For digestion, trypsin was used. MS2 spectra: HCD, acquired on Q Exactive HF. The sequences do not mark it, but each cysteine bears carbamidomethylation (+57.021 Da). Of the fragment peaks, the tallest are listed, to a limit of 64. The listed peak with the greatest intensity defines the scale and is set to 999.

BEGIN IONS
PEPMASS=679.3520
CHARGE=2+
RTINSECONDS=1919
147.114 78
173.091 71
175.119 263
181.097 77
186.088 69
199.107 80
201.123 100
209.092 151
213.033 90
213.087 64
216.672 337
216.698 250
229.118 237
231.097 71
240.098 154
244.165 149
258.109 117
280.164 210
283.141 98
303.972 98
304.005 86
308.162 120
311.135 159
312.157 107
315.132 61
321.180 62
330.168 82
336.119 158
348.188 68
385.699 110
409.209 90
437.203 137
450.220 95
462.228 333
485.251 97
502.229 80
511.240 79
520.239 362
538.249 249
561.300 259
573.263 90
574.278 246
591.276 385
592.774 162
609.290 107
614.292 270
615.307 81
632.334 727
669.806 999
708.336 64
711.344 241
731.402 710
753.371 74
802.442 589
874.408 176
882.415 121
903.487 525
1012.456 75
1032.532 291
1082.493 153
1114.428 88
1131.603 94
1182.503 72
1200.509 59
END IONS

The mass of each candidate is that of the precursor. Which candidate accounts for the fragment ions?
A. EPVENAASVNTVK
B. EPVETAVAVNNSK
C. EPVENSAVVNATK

It's B: EPVETAVAVNNSK.

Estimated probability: 0.99
Marked peaks: y1 147.11; a2 199.11; b2-H2O 209.09; b3-H2O 308.16; VET-H2O internal 312.16; VET internal 330.17; y3 348.19; b4-H2O 437.20; y4 462.23; b5-H2O 538.25; y5 561.30; b6-H2O 609.29; y6-NH3 615.31; y6 632.33; y7 731.40; y8 802.44; y9 903.49; y10 1032.53; y11 1131.60